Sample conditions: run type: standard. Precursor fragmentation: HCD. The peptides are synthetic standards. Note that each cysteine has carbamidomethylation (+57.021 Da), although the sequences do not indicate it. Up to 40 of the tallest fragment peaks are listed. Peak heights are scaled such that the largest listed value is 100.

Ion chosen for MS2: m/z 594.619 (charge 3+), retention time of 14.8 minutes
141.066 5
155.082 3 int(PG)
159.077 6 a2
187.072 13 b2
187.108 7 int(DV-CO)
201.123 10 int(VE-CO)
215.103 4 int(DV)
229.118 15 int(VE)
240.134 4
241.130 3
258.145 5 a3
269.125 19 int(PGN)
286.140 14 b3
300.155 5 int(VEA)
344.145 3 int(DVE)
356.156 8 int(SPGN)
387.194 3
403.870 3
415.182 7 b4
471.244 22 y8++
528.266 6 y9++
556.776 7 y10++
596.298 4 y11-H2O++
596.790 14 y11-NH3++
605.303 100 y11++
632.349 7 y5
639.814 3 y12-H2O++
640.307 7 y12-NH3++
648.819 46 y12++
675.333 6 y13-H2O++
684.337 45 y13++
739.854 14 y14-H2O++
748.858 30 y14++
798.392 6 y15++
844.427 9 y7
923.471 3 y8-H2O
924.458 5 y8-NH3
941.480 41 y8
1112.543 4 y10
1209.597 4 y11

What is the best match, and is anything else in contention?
{"ADVEASPGNPPDRQNSK": 0.99}